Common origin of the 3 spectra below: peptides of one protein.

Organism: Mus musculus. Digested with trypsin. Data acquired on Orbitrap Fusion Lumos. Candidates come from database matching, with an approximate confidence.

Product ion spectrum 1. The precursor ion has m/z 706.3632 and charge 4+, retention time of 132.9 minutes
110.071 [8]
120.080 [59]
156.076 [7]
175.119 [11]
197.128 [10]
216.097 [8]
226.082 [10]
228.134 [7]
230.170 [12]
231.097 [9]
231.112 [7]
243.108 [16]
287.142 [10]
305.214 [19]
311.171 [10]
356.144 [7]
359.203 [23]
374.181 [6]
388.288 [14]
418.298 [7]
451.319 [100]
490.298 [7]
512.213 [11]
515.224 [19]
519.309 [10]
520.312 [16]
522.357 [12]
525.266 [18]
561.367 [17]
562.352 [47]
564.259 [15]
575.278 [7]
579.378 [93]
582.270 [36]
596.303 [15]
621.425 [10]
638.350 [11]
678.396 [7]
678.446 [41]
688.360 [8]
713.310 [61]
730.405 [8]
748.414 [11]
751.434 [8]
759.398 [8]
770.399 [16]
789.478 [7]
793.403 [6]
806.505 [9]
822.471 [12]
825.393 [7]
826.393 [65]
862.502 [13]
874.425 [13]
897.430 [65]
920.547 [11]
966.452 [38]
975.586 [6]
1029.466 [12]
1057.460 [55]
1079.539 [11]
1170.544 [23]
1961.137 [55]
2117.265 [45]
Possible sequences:
  (ac)-MIASHMIAC(cam)LFTELNQNQVQK(tmtpro)	very strong
Fragment annotation:
110.071 [8] imm. H
120.080 [59] imm. F
156.076 [7] ?
175.119 [11] ?
197.128 [10] ?
216.097 [8] ?
226.082 [10] ?
228.134 [7] int(LN)
230.170 [12] ?
231.097 [9] int(TE)
231.112 [7] ?
243.108 [16] int(NQ)
287.142 [10] b2
305.214 [19] tag ion
311.171 [10] ?
356.144 [7] ?
359.203 [23] ?
374.181 [6] ?
388.288 [14] ?
418.298 [7] ?
451.319 [100] y1
490.298 [7] ?
512.213 [11] ?
515.224 [19] ?
519.309 [10] ?
520.312 [16] ?
522.357 [12] ?
525.266 [18] ?
561.367 [17] y2-H2O
562.352 [47] y2-NH3
564.259 [15] b5-H2O
575.278 [7] ?
579.378 [93] y2
582.270 [36] b5
596.303 [15] ?
621.425 [10] ?
638.350 [11] ?
678.396 [7] ?
678.446 [41] y3
688.360 [8] ?
713.310 [61] b6
730.405 [8] ?
748.414 [11] ?
751.434 [8] ?
759.398 [8] ?
770.399 [16] ?
789.478 [7] y4-NH3
793.403 [6] ?
806.505 [9] y4
822.471 [12] ?
825.393 [7] ?
826.393 [65] b7
862.502 [13] ?
874.425 [13] ?
897.430 [65] b8
920.547 [11] y5
966.452 [38] ?
975.586 [6] ?
1029.466 [12] a9
1057.460 [55] b9
1079.539 [11] ?
1170.544 [23] b10
1961.137 [55] ?
2117.265 [45] ?

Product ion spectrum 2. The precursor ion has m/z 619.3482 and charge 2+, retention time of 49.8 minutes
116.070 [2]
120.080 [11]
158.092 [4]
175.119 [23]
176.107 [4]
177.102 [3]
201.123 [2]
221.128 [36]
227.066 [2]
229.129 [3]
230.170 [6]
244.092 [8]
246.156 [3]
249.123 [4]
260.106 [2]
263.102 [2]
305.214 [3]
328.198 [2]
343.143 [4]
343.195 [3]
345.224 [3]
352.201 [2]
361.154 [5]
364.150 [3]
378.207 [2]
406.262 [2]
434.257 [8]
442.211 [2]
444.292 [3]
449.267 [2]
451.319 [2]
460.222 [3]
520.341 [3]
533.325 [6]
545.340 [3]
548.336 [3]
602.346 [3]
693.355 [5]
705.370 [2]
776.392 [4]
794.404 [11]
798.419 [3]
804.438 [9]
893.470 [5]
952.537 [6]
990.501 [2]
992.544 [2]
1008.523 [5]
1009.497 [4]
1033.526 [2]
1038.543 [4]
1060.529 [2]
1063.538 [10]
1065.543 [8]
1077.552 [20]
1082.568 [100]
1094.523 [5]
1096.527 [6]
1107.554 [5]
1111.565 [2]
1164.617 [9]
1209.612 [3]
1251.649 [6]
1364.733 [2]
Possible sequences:
  (tmtpro)-EVC(cam)TVVAR	very strong
Fragment annotation:
116.070 [2] ?
120.080 [11] ?
158.092 [4] y1-NH3
175.119 [23] y1
176.107 [4] ?
177.102 [3] ?
201.123 [2] ?
221.128 [36] ?
227.066 [2] ?
229.129 [3] y2-NH3
230.170 [6] ?
244.092 [8] ?
246.156 [3] y2
249.123 [4] ?
260.106 [2] ?
263.102 [2] ?
305.214 [3] tag ion
328.198 [2] y3-NH3
343.143 [4] int(VC(cam)T-H2O)
343.195 [3] ?
345.224 [3] y3
352.201 [2] ?
361.154 [5] int(VC(cam)T)
364.150 [3] ?
378.207 [2] ?
406.262 [2] a1
434.257 [8] b1
442.211 [2] ?
444.292 [3] y4
449.267 [2] ?
451.319 [2] ?
460.222 [3] int(VC(cam)TV)
520.341 [3] ?
533.325 [6] b2
545.340 [3] y5
548.336 [3] ?
602.346 [3] ?
693.355 [5] b3
705.370 [2] y6
776.392 [4] b4-H2O
794.404 [11] b4
798.419 [3] ?
804.438 [9] y7
893.470 [5] b5
952.537 [6] ?
990.501 [2] ?
992.544 [2] b6
1008.523 [5] ?
1009.497 [4] ?
1033.526 [2] ?
1038.543 [4] ?
1060.529 [2] ?
1063.538 [10] ?
1065.543 [8] ?
1077.552 [20] ?
1082.568 [100] ?
1094.523 [5] ?
1096.527 [6] ?
1107.554 [5] ?
1111.565 [2] ?
1164.617 [9] ?
1209.612 [3] ?
1251.649 [6] ?
1364.733 [2] ?

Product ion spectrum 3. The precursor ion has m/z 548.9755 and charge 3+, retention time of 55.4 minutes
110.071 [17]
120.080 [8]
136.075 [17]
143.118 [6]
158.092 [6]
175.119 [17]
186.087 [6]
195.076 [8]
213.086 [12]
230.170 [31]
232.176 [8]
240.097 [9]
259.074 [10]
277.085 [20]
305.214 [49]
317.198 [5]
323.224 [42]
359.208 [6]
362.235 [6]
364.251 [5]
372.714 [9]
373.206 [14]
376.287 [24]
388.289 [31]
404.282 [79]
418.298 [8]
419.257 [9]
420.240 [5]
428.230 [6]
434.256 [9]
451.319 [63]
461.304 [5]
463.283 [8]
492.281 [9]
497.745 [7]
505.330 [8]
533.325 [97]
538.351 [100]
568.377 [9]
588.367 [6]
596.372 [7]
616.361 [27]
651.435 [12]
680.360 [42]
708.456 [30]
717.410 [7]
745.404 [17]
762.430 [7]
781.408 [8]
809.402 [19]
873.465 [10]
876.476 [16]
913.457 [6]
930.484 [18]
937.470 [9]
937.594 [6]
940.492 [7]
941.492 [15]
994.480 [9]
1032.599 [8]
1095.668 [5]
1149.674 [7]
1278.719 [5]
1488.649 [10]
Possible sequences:
  (tmtpro)-VEM(ox)EQGLSK(tmtpro)	very strong
Fragment annotation:
110.071 [17] ?
120.080 [8] ?
136.075 [17] ?
143.118 [6] ?
158.092 [6] int(QG-CO)
175.119 [17] ?
186.087 [6] int(QG)
195.076 [8] ?
213.086 [12] ?
230.170 [31] ?
232.176 [8] ?
240.097 [9] ?
259.074 [10] int(EM(ox)-H2O)
277.085 [20] int(EM(ox))
305.214 [49] tag ion
317.198 [5] ?
323.224 [42] ?
359.208 [6] ?
362.235 [6] ?
364.251 [5] ?
372.714 [9] ?
373.206 [14] ?
376.287 [24] a1
388.289 [31] ?
404.282 [79] b1
418.298 [8] ?
419.257 [9] ?
420.240 [5] ?
428.230 [6] ?
434.256 [9] ?
451.319 [63] y1
461.304 [5] ?
463.283 [8] ?
492.281 [9] ?
497.745 [7] ?
505.330 [8] a2
533.325 [97] b2
538.351 [100] y2
568.377 [9] ?
588.367 [6] ?
596.372 [7] ?
616.361 [27] b3-CH4SO
651.435 [12] y3
680.360 [42] b3
708.456 [30] y4
717.410 [7] ?
745.404 [17] b4-CH4SO
762.430 [7] ?
781.408 [8] a4
809.402 [19] b4
873.465 [10] b5-CH4SO
876.476 [16] ?
913.457 [6] ?
930.484 [18] b6-CH4SO
937.470 [9] ?
937.594 [6] ?
940.492 [7] ?
941.492 [15] ?
994.480 [9] b6
1032.599 [8] ?
1095.668 [5] ?
1149.674 [7] ?
1278.719 [5] ?
1488.649 [10] ?

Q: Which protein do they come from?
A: Hexokinase-2 (Hk2, O08528).

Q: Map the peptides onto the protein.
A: MIASHMIACLFTELNQNQVQK (1-21), VEMEQGLSK (493-501), EVCTVVAR (821-828).

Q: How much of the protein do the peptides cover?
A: Sequence coverage: 38/917 residues, 4%.